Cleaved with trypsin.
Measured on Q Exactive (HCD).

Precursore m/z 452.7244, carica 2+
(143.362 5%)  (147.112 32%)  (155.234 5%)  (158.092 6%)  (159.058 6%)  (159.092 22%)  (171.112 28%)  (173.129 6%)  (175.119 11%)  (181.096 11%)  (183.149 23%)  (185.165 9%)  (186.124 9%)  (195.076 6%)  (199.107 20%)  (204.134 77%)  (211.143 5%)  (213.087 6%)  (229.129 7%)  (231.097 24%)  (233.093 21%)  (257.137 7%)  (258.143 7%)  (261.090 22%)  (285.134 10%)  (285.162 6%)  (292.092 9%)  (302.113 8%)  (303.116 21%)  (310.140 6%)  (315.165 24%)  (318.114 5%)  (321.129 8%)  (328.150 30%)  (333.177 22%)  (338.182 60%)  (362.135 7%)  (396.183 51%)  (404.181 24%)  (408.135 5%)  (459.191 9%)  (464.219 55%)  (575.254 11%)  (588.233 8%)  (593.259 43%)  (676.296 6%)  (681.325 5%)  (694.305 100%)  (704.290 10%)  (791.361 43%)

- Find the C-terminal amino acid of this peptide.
  Residue: lysine (K).

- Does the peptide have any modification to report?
  No modification to report.

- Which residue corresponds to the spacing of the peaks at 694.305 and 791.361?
  Observed difference: 97.056. Matching residue: proline (P). Residue mass: 97.053.

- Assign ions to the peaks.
    147.11 y1+ +K
  204.13 y2+ +G
  333.18 y3+ +E
  464.22 y4+ +M
  593.26 y5+ +E
  694.31 y6+ +T
  791.36 y7+ +P
  396.18 y7++
  211.14 b2+ +LP
  186.12 y2-H2O+
  315.17 y3-H2O+
  575.25 y5-H2O+
  676.30 y6-H2O+
  183.15 a2+
  171.11 internal PT-CO
  181.10 internal PT-H2O
  199.11 internal PT
  213.09 internal TE-H2O
  231.10 internal TE
  233.09 internal EM-CO
  261.09 internal EM
  310.14 internal PTE-H2O
  318.11 internal MEG
  328.15 internal PTE
  362.14 internal TEM
  459.19 internal PTEM
  588.23 internal PTEME

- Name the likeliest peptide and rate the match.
  LPTEMEGK
Est. probability: 99%

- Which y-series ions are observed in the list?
  y1, y2, y3, y4, y5, y6 and y7.

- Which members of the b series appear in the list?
  b2.